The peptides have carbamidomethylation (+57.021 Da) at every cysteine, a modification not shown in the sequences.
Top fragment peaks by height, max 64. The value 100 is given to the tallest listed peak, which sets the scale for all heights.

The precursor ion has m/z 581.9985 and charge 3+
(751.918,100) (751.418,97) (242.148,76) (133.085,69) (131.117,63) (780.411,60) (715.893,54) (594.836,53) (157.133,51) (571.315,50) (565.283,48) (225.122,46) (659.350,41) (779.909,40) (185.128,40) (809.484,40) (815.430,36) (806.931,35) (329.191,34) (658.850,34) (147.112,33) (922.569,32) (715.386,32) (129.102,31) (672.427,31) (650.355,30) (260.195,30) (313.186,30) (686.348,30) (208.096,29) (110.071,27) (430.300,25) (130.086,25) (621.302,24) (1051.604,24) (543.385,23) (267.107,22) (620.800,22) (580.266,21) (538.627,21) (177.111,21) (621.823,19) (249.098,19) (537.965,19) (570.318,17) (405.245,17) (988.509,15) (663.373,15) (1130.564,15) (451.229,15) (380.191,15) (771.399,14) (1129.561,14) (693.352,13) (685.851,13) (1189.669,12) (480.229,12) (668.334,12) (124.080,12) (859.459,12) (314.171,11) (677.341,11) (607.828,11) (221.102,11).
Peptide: LQAIEHELHELGLLK as its M+1 isotope
Estimated probability: 90%
PTMs: none
Formula: C79H131N21O23
Calculated monoisotopic mass: 1741.9727 Da
Share of listed intensity explained: 55%
Organism: Homo sapiens
Precursor neutral mass: 1742.974 Da (M+1 peak)
Residues the ladder does not order: L1-Q2, I4-E5
Matched peaks:
751.918: y_13++ M+1
751.418: y_13++
242.148: b_2+
715.893: y_12++
594.836: y_10++
157.133: int. AI-CO
225.122: b_2-NH3+
185.128: int. AI
809.484: y_7+
806.931: y_14-NH3++
147.112: y_1+
922.569: y_8+
129.102: y_1-H2O+
672.427: y_6+
650.355: y_11-H2O++
260.195: y_2+
313.186: b_3+
686.348: b_12++ M+1
110.071: imm H
430.300: y_4+
130.086: y_1-NH3+
1051.604: y_9+
543.385: y_5+
267.107: int. EH
249.098: int. EH-H2O
405.245: y_7++
451.229: int. AIEH
380.191: int. IEH
685.851: b_12++
314.171: int. AIE
677.341: b_12-NH3++

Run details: Derived from Homo sapiens. Proteolytic enzyme: trypsin. Note that fragmentation was by HCD.